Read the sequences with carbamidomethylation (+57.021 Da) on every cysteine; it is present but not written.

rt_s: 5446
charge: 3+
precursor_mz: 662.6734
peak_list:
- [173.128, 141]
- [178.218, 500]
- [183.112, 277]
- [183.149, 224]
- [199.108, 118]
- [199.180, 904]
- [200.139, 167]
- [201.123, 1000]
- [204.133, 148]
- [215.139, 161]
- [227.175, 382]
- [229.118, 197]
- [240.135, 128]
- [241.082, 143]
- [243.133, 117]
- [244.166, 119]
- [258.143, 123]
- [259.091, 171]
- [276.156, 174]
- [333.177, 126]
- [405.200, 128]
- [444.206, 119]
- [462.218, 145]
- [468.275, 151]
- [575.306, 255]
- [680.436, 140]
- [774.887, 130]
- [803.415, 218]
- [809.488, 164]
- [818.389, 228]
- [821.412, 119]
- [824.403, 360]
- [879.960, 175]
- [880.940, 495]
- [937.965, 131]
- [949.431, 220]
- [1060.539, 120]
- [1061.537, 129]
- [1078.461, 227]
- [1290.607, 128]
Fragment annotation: 204.13 (y2 +GK) | 333.18 (y3 +E) | 462.22 (y4 +E) | 575.31 (y5 +I) | 818.39 (y7 +NE) | 949.43 (y8 +M) | 1078.46 (y9 +E) | 1290.61 (y11 +IV) | 229.12 (b2 +EV) | 809.49 (b7) | 444.21 (y4-H2O) | 201.12 (a2) | 680.44 (internal-PIKEIV)
Candidates, best first:
#1 EVPIKEIVEMNEIEEGK, 0.99
Matched intensity: 34%
Backbone bonds with an ion: 10 of 16
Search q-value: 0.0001
Protein match: STE20-like serine/threonine-protein kinase (SLK, Q9H2G2)
Location: 599-615
Organism: Homo sapiens
Observed mass: 1984.998 Da
Order taken from the database: E1-V2, P3-E6, N11-E12, G16-K17

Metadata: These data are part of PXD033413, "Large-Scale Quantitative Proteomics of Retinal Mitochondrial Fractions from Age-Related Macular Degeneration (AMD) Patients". The sample material stems from Homo sapiens. Sample conditions: material: retinal pigment epithelium, organelle-enriched fraction; clinical group: no AMD (Minnesota Grading System stage 1). The digest was prepared with trypsin. Instrument of acquisition: Orbitrap Fusion Lumos.